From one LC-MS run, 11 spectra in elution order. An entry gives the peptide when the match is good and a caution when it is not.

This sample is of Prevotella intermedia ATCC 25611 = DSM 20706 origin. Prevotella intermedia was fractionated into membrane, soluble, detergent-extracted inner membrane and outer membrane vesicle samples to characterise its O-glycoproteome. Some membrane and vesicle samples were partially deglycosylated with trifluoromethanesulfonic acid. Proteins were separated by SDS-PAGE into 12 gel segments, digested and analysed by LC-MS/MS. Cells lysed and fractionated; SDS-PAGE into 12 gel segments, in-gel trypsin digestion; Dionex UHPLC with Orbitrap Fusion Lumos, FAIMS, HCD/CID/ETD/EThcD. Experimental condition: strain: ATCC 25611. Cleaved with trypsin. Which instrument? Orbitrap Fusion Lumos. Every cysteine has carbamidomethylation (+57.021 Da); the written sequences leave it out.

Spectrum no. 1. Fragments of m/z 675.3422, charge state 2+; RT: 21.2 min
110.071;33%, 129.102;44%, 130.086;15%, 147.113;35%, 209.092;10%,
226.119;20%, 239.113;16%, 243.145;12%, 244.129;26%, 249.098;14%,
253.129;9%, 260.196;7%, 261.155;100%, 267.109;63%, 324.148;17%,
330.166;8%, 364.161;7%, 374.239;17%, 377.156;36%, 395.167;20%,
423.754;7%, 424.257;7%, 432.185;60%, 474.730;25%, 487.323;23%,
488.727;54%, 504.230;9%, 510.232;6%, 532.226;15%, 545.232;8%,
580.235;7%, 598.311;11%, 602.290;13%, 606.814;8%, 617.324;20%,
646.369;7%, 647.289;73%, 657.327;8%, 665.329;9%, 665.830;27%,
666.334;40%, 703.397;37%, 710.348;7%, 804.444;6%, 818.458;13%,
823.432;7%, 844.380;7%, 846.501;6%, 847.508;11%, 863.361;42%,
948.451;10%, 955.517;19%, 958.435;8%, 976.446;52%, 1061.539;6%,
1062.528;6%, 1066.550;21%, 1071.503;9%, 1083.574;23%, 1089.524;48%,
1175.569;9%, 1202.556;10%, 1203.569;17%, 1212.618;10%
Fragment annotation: none
Best match: unidentified

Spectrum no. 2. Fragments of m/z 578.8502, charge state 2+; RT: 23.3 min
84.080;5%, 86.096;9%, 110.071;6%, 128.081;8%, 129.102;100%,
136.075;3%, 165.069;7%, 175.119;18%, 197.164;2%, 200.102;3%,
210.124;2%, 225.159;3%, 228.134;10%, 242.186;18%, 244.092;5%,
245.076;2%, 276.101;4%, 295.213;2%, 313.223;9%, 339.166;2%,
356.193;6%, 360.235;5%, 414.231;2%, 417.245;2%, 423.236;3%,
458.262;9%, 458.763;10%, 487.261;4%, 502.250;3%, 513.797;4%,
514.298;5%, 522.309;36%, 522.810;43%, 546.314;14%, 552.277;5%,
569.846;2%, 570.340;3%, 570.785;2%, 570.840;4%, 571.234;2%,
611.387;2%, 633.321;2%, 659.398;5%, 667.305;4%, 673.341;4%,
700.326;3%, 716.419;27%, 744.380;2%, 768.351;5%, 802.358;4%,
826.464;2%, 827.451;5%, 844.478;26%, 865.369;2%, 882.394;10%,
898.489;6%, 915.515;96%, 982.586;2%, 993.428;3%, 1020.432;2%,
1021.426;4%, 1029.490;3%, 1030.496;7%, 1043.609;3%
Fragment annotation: none
Best match: unidentified

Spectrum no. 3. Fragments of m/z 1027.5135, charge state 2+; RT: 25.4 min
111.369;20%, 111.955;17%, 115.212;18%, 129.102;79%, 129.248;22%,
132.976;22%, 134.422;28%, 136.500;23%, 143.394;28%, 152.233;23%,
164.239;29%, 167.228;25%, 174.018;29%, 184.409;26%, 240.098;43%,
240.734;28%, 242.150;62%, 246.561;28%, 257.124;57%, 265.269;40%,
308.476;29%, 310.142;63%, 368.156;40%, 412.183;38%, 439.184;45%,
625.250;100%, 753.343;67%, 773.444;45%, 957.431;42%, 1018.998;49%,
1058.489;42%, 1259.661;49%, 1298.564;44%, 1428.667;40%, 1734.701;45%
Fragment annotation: 129.102 = y_1-H2O+, 310.142 = y_2+, 439.184 = y_3+, 625.250 = y_5+, 753.343 = y_6+, 957.431 = y_8+, 1018.998 = p-NH3++, 1058.489 = y_9+, 1298.564 = y_11-NH3+, 1428.667 = y_12+
Best match: KLQQQLQETGFKGEEM[Dioxidation]K
Chance of being right: 40%
Runners-up: none

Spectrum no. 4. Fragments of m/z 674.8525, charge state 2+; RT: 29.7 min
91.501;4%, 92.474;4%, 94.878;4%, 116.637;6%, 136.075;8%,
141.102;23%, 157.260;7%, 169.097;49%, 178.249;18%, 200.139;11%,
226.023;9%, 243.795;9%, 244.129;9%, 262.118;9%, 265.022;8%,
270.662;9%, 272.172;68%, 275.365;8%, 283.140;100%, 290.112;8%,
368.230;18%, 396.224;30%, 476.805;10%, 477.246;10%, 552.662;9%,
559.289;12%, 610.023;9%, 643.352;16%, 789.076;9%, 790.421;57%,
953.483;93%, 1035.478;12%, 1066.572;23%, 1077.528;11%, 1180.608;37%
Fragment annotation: 136.075 = imm Y, 141.102 = a_2+, 169.097 = b_2+, 262.118 = internal FN, 272.172 = y_2+, 283.140 = b_3+, 368.230 = a_4+, 396.224 = b_4+, 477.246 = y_7++, 559.289 = b_5+, 643.352 = y_5+, 790.421 = y_6+, 953.483 = y_7+, 1066.572 = y_8+, 1077.528 = b_9+, 1180.608 = y_9+
Best match: [Delta:H(2)C(2)]-AANIYFNKEPR
Chance of being right: 75%
Runners-up: none

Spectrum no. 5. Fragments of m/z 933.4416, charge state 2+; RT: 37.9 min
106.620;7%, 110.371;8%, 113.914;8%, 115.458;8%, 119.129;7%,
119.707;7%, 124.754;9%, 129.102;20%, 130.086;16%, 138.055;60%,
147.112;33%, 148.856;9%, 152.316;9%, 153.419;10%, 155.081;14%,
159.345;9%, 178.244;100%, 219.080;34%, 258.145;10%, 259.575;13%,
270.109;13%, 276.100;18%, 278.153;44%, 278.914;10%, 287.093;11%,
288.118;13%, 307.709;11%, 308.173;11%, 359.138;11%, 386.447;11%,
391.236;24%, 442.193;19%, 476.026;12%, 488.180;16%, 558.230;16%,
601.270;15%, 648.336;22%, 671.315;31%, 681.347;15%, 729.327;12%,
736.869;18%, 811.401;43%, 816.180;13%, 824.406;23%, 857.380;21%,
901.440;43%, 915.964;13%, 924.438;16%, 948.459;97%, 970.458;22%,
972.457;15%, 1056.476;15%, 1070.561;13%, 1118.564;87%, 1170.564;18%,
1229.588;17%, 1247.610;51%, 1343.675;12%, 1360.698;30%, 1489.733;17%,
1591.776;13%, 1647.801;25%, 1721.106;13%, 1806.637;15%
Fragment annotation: none
Best match: none found

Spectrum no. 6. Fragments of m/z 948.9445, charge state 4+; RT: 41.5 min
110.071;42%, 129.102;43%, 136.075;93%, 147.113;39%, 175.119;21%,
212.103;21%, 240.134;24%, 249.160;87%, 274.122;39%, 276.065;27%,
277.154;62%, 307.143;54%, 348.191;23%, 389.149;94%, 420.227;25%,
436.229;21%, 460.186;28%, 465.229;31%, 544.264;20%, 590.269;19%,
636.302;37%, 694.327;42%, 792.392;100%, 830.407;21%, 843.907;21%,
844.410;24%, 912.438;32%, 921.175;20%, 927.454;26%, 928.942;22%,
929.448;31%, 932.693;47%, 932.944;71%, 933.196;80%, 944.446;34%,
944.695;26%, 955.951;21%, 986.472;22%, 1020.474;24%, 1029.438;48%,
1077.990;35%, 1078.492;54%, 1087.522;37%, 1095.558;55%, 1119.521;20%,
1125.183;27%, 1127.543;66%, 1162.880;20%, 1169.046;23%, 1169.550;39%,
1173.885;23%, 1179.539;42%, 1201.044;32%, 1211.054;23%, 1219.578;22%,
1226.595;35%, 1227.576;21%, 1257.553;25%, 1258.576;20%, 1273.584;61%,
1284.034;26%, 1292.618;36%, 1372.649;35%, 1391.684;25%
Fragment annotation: 110.071 = imm H, 129.102 = y_1-H2O+, 136.075 = imm Y, 147.113 = y_1+, 274.122 = b_2+, 276.065 = internal CD, 307.143 = y_2+, 389.149 = b_3+, 420.227 = y_3+, 460.186 = internal CDLA, 465.229 = y_8++, 544.264 = y_10++, 590.269 = b_10++, 636.302 = y_5+, 792.392 = y_7+, 830.407 = b_7+, 843.907 = y_17++, 844.410 = y_17++ iso1, 912.438 = y_18++, 929.448 = y_8+, 932.693 = p-CH4SO++++, 932.944 = p-CH4SO++++ iso1, 933.196 = p-CH4SO++++ iso2, 944.446 = p-NH3++++, 944.695 = p-NH3++++ iso1, 955.951 = y_19++, 986.472 = y_9+, 1020.474 = y_20++, 1077.990 = y_21++, 1078.492 = y_21++ iso1, 1087.522 = y_10+, 1169.046 = y_23-CH4SO++, 1169.550 = y_23-CH4SO++ iso1, 1179.539 = b_10+, 1201.044 = y_23++, 1273.584 = y_12+, 1292.618 = b_11+, 1372.649 = y_13+, 1391.684 = b_12+
Best match: ICDLAEKYDALVM[Oxidation]VDESHSAGVVGETGHGVSELCK selected as M+1
Chance of being right: 99%
Runners-up: none
Chemical formula: C159H255N43O58S3 | Share of listed intensity explained: 66% | Backbone bonds with an ion: 21 of 34 | Protein: 2-amino-3-ketobutyrate coenzyme A ligase (kbl, A0A2G9II59)

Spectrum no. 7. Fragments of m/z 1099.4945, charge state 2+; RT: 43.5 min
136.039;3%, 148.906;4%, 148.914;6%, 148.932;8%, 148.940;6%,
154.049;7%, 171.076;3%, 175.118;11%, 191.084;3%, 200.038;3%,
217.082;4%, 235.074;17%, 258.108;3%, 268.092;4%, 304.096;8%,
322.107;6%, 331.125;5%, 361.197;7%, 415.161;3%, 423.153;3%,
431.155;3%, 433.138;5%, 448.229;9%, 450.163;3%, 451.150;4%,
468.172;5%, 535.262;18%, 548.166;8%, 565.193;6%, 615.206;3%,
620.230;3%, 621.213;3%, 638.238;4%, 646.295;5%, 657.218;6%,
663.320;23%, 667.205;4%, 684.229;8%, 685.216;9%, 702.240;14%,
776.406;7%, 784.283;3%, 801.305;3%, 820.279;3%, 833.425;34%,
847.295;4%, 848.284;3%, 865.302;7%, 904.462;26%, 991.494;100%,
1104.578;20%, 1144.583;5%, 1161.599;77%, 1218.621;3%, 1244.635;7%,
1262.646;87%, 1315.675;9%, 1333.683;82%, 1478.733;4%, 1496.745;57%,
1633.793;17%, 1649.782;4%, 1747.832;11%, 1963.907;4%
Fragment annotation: 171.076 = b_2-CH4SO+, 175.118 = y_1+, 217.082 = internal SE, 235.074 = b_2+, 258.108 = b_3-CH4SO+, 304.096 = b_3-H2O+, 322.107 = b_3+, 331.125 = internal SEN, 361.197 = y_2+, 423.153 = a_4+, 433.138 = b_4-H2O+, 448.229 = y_3+, 451.150 = b_4+, 535.262 = y_4+, 548.166 = b_5-NH3+, 565.193 = b_5+, 646.295 = y_5-NH3+, 663.320 = y_5+, 776.406 = y_6+, 833.425 = y_7+, 847.295 = b_7-H2O+, 848.284 = b_7-NH3+, 904.462 = y_8+, 991.494 = y_9+, 1104.578 = y_10+, 1161.599 = y_11+, 1244.635 = y_12-H2O+, 1262.646 = y_12+, 1315.675 = y_13-H2O+, 1333.683 = y_13+, 1478.733 = y_14-H2O+, 1496.745 = y_14+, 1633.793 = y_15+, 1963.907 = y_18+
Best match: SM[Oxidation]SENHYATGLSAGIQSSWR
Chance of being right: 75%
Runners-up: none

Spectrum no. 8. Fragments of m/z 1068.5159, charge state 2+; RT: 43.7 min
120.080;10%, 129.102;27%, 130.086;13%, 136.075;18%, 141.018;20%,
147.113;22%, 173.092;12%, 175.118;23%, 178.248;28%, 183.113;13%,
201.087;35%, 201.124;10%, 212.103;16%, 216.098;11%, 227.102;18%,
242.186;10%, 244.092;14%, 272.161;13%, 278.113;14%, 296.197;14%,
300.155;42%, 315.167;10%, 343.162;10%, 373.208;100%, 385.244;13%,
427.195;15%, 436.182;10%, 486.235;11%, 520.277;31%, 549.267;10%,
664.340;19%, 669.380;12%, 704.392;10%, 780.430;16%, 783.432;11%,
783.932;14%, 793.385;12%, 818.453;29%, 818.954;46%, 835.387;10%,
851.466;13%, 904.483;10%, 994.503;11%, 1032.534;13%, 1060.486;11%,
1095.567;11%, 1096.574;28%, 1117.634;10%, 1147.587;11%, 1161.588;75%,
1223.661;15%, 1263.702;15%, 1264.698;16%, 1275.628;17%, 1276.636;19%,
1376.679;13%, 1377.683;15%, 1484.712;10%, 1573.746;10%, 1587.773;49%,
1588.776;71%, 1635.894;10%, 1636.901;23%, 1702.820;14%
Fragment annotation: none
Best match: no reliable match

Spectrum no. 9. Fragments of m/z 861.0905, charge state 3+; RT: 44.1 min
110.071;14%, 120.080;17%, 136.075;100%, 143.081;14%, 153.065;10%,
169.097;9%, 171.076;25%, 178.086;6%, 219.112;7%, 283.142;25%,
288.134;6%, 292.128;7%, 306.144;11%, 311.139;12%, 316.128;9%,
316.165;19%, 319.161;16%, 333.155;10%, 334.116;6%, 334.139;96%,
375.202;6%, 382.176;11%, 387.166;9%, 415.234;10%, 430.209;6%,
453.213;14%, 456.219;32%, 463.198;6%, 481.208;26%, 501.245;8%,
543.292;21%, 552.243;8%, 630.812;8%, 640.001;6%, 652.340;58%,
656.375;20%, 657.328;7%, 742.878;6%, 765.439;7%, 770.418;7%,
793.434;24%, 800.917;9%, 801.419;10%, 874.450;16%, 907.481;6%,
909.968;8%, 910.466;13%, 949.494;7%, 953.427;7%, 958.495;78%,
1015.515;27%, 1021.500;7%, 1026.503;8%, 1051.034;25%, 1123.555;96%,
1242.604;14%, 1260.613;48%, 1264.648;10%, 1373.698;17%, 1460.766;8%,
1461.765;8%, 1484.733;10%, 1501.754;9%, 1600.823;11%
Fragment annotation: 110.071 = imm H, 120.080 = imm F, 136.075 = imm Y, 143.081 = a_2+, 153.065 = b_2-H2O+, 169.097 = internal PA, 171.076 = b_2+, 219.112 = internal FA, 283.142 = internal YF-CO, 306.144 = a_3+, 311.139 = internal YF, 316.128 = b_3-H2O+, 316.165 = internal PAF, 319.161 = y_3+, 333.155 = internal FAN, 334.139 = b_3+, 375.202 = internal FVQ, 382.176 = internal AYF, 415.234 = internal PAFV, 430.209 = internal FANP, 453.213 = a_4+, 456.219 = y_4+, 463.198 = b_4-H2O+, 481.208 = b_4+, 543.292 = internal PAFVQ, 552.243 = b_5+, 630.812 = y_11++, 652.340 = y_6+, 656.375 = internal PAFVQI, 800.917 = y_14++, 801.419 = y_14++ iso1, 874.450 = y_15++, 909.968 = y_16++, 910.466 = y_16++ iso1, 949.494 = y_17-H2O++, 958.495 = y_17++, 1015.515 = y_18++, 1026.503 = y_9+, 1051.034 = y_19++, 1123.555 = y_10+, 1242.604 = y_11-H2O+, 1260.613 = y_11+, 1373.698 = y_12+, 1484.733 = y_13-NH3+, 1501.754 = y_13+, 1600.823 = y_14+
Best match: [Acetyl]-GAYFANPAFVQIHPTCIPVHGDK
Chance of being right: 75%
Runners-up: none

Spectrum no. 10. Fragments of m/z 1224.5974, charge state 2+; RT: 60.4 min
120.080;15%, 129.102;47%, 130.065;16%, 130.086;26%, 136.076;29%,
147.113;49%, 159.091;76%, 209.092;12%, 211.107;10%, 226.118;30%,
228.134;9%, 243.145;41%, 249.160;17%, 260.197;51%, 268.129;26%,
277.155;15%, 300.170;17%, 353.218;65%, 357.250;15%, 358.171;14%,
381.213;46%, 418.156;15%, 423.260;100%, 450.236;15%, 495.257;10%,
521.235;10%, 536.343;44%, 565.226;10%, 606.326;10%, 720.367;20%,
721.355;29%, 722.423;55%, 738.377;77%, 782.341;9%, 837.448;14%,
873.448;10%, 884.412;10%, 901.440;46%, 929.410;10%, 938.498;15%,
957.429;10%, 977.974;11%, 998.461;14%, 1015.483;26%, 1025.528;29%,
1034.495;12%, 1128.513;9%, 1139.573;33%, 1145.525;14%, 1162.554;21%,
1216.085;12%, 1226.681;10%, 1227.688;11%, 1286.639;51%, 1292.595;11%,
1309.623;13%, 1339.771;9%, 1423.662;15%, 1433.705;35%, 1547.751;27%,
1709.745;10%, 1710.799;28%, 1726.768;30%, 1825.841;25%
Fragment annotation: 120.080 = imm F, 129.102 = y_1-H2O+, 130.086 = y_1-NH3+, 136.076 = imm Y, 147.113 = y_1+, 159.091 = imm W, 211.107 = b_2+, 228.134 = internal IN, 243.145 = internal NK, 249.160 = internal LY-CO, 260.197 = y_2+, 268.129 = b_3+, 277.155 = internal LY, 300.170 = internal WL, 353.218 = a_4+, 358.171 = internal NKD, 381.213 = b_4+, 418.156 = internal NSTD, 423.260 = y_3+, 495.257 = b_5+, 521.235 = internal NKDY, 536.343 = y_4+, 606.326 = b_6-NH3+, 720.367 = b_7-H2O+, 721.355 = b_7-NH3+, 722.423 = y_5+, 738.377 = b_7+, 837.448 = y_6+, 873.448 = a_8+, 884.412 = b_8-NH3+, 901.440 = b_8+, 938.498 = y_7+, 998.461 = b_9-NH3+, 1015.483 = b_9+, 1025.528 = y_8+, 1034.495 = y_16++, 1139.573 = y_9+, 1145.525 = b_10-NH3+, 1162.554 = b_10+, 1216.085 = p-NH3++, 1286.639 = y_10+, 1292.595 = b_11-NH3+, 1309.623 = b_11+, 1423.662 = b_12+, 1433.705 = y_11+, 1547.751 = y_12+, 1709.745 = b_15-NH3+, 1726.768 = b_15+, 1825.841 = y_14+
Best match: LN[Ammonia-loss]GINKDYNFFNSTDWLYLK
Chance of being right: 65%
Runners-up: none

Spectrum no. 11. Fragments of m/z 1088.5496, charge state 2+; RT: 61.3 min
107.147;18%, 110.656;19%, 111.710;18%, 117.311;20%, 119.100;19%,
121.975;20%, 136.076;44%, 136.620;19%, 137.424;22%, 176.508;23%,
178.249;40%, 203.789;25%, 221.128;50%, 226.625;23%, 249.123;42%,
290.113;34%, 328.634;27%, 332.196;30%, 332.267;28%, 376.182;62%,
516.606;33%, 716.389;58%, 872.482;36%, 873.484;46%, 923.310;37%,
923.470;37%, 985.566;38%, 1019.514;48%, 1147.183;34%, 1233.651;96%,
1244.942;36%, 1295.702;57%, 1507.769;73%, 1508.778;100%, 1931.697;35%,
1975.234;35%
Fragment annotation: 136.076 = imm Y, 221.128 = a_2+, 249.123 = b_2+, 376.182 = y_4+, 716.389 = y_7+, 872.482 = y_9+, 985.566 = y_10+, 1295.702 = y_12+, 1507.769 = y_14+, 1508.778 = y_14+ iso1
Best match: TFYGSLPDFYIGVNLLN[Deamidated]GGK
Chance of being right: 80%
Runners-up: none